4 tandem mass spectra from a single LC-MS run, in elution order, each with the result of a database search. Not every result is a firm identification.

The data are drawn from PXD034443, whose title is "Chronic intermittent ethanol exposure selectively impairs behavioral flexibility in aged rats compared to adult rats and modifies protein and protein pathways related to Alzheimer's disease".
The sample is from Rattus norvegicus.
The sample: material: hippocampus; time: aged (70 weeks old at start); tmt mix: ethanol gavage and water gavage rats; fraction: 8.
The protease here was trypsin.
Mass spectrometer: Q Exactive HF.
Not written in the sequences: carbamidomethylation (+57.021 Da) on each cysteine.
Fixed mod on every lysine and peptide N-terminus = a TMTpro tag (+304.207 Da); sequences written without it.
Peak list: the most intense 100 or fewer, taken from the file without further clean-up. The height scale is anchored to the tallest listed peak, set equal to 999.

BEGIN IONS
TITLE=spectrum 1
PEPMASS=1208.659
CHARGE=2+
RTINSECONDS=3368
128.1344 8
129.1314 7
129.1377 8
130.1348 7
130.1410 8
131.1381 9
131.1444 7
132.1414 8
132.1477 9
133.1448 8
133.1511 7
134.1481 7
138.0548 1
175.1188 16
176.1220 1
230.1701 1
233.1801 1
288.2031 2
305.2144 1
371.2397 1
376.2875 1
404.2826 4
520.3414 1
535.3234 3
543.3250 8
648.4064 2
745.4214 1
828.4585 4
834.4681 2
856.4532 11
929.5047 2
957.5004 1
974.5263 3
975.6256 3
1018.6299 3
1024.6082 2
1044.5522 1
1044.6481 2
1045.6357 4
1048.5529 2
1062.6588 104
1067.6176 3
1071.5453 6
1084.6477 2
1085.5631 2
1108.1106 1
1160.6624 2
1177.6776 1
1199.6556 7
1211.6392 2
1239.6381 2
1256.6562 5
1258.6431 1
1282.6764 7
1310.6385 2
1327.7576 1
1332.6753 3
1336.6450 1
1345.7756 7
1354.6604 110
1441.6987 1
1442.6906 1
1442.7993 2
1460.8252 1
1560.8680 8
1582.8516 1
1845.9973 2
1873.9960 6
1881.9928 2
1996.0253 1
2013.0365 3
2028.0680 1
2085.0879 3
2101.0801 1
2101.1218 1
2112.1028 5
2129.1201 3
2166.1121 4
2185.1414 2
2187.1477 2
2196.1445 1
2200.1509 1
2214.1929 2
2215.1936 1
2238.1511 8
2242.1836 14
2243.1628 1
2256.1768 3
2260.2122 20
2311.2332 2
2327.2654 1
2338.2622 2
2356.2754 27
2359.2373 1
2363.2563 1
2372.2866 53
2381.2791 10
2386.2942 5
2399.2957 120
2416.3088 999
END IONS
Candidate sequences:
#1 VMLGETNPADSKPGTIR + a sodium ion in place of a proton (+21.982 Da) (site open) (40%)
#2 something else (60%)
Assigned peaks: 128.13: reporter, 129.13: reporter, 129.14: reporter, 130.13: reporter, 130.14: reporter, 131.14: reporter, 131.14: reporter, 132.14: reporter, 132.15: reporter, 133.14: reporter, 133.15: reporter, 134.15: reporter, 175.12: y_1, 176.12: y_1+i, 288.20: y_2, 305.21: cleaved tag, 371.24: y_3-H2O, 376.29: a_1, 404.28: b_1, 535.32: b_2, 543.33: y_5, 648.41: b_3, 828.46: a_5, 856.45: b_5, 929.50: a_6, 957.50: b_6, 975.63: y_6, 1044.65: y_7-H2O, 1045.64: y_7-NH3, 1062.66: y_7, 1071.55: b_7, 1160.66: y_8-NH3, 1177.68: y_8, 1199.66: precursor-H2O^2, 1211.64: a_9, 1239.64: b_9, 1327.76: y_10-H2O, 1336.65: b_10-H2O, 1345.78: y_10, 1354.66: b_10, 1441.70: b_11, 1442.69: b_11+i, 1442.80: y_11-NH3, 1560.87: y_12, 1846.00: a_12, 1874.00: b_12, 1881.99: y_15, 1996.03: y_16-NH3, 2013.04: y_16, 2028.07: b_14, 2101.12: a_15, 2112.10: b_15-NH3, 2129.12: b_15, 2214.19: a_16, 2215.19: a_16+i, 2242.18: b_16, 2416.31: precursor

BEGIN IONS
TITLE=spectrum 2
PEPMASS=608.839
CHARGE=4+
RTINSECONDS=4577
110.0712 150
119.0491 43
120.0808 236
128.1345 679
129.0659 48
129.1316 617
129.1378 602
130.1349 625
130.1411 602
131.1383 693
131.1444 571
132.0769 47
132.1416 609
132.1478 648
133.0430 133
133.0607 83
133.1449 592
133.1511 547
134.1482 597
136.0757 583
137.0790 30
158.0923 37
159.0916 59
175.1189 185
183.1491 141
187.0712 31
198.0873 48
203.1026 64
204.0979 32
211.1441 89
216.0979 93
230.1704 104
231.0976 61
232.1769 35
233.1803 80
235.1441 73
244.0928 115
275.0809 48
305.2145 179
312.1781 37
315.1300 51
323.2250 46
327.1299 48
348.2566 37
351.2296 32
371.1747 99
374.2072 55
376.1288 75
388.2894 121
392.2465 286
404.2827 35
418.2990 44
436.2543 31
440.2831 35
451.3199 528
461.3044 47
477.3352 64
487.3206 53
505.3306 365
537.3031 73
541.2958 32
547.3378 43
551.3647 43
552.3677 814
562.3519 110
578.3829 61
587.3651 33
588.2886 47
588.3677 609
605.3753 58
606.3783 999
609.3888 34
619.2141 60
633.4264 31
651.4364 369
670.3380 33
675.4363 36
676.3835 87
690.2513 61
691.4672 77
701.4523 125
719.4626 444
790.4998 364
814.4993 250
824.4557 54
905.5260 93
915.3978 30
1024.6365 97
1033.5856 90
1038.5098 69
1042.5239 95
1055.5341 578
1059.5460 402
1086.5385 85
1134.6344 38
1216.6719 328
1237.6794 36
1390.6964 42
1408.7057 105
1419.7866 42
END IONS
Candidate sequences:
#1 SITIAN[Deamidated]QTNCPLYVTK (98%)
Assigned peaks: 128.13: reporter, 129.13: reporter, 129.14: reporter, 130.13: reporter, 130.14: reporter, 131.14: reporter, 131.14: reporter, 132.14: reporter, 132.15: reporter, 133.04: imm(C(cam)), 133.14: reporter, 133.15: reporter, 134.15: reporter, 136.08: imm(Y), 137.08: imm(Y)+i, 183.15: int PL-CO, 187.07: int AN[Deamidated], 198.09: int TN-H2O, 211.14: int PL, 216.10: int TN, 244.09: int N[Deamidated]Q, 275.08: int NC, 305.21: cleaved tag, 315.13: int AN[Deamidated]Q, 371.17: int CPL, 374.21: int PLY, 376.13: int TNC, 392.25: b_1, 451.32: y_1, 477.34: a_2, 487.32: b_2-H2O, 505.33: b_2, 552.37: y_2, 578.38: a_3, 588.37: b_3-H2O, 606.38: b_3, 633.43: y_3-H2O, 651.44: y_3, 691.47: a_4, 701.45: b_4-H2O, 719.46: b_4, 790.50: b_5, 814.50: y_4, 905.53: b_6, 1024.64: y_6, 1033.59: b_7, 1134.63: b_8, 1216.67: precursor^2, 1390.70: b_10-H2O, 1408.71: b_10

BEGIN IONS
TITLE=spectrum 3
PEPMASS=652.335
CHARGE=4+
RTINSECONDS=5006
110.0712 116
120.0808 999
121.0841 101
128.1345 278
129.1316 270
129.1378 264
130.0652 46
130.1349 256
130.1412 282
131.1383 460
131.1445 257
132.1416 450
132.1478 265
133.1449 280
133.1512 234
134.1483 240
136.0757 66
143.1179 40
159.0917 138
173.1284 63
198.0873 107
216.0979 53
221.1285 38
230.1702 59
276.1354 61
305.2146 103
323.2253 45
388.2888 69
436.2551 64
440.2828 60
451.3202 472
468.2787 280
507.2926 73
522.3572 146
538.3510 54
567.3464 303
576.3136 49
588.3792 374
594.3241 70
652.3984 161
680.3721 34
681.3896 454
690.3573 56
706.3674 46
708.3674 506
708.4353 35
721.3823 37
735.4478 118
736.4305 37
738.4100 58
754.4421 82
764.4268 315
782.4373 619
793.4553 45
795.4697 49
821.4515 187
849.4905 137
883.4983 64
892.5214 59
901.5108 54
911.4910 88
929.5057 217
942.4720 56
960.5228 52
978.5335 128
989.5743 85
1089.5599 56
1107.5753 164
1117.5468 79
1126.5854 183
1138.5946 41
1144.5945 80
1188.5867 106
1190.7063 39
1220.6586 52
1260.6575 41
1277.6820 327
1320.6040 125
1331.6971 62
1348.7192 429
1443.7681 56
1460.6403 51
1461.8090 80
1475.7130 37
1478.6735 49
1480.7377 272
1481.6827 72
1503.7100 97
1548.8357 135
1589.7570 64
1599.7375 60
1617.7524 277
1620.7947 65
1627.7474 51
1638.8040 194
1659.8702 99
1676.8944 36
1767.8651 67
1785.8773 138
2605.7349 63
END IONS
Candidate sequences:
#1 MASNIFGTPEENPPSWAK and a sodium ion in place of a proton (+21.982 Da), position not fixed by the fragments (90%)
Assigned peaks: 120.08: imm(F), 121.08: imm(F)+i, 128.13: reporter, 129.13: reporter, 129.14: reporter, 130.13: reporter, 130.14: reporter, 131.14: reporter, 131.14: reporter, 132.14: reporter, 132.15: reporter, 133.14: reporter, 133.15: reporter, 134.15: reporter, 159.09: imm(W), 305.21: cleaved tag, 436.26: b_1, 451.32: y_1, 507.29: b_2, 522.36: y_2, 576.31: b_3-H2O, 594.32: b_3, 680.37: a_4, 690.36: b_4-H2O, 708.37: b_4, 708.44: y_3, 793.46: a_5, 795.47: y_4, 821.45: b_5, 892.52: y_5, 989.57: y_6, 1126.59: b_8, 1475.71: a_11, 1480.74: y_10, 1503.71: b_11, 1589.76: a_12, 1599.74: b_12-H2O, 1617.75: b_12, 1620.79: y_12-H2O, 1638.80: y_12, 1767.87: y_13-H2O, 1785.88: y_13

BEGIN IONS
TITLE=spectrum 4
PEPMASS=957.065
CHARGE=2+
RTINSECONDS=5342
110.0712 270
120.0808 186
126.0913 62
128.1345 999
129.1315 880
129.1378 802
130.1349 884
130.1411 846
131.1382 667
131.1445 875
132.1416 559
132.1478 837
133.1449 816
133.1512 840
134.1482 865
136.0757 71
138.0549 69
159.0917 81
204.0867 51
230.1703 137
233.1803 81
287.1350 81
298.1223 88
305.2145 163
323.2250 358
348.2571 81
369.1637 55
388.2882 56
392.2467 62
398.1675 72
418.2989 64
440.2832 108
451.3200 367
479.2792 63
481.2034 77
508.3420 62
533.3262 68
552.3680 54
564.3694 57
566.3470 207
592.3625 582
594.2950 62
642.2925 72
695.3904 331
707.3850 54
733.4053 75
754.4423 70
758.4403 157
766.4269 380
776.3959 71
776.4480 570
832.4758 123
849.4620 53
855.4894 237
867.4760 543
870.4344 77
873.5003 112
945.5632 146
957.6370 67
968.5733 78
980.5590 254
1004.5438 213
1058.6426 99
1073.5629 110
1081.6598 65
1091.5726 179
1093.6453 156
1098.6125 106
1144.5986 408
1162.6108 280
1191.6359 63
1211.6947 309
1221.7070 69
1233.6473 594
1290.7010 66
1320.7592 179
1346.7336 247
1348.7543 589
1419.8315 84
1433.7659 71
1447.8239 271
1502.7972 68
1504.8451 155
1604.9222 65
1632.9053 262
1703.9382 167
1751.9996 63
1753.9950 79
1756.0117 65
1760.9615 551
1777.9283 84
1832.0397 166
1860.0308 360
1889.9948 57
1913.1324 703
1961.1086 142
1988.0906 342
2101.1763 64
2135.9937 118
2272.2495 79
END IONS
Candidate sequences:
#1 IDEAVLITW[Oxidation]TK (40%)
#2 something else (60%)
Assigned peaks: 128.13: reporter, 129.13: reporter, 129.14: reporter, 130.13: reporter, 130.14: reporter, 131.14: reporter, 131.14: reporter, 132.14: reporter, 132.15: reporter, 133.14: reporter, 133.15: reporter, 134.15: reporter, 159.09: imm(W), 305.21: cleaved tag, 418.30: b_1, 451.32: y_1, 533.33: b_2, 552.37: y_2, 733.41: b_4, 754.44: y_3, 832.48: b_5, 855.49: y_4, 945.56: b_6, 968.57: y_5, 1058.64: b_7, 1081.66: y_6, 1913.13: precursor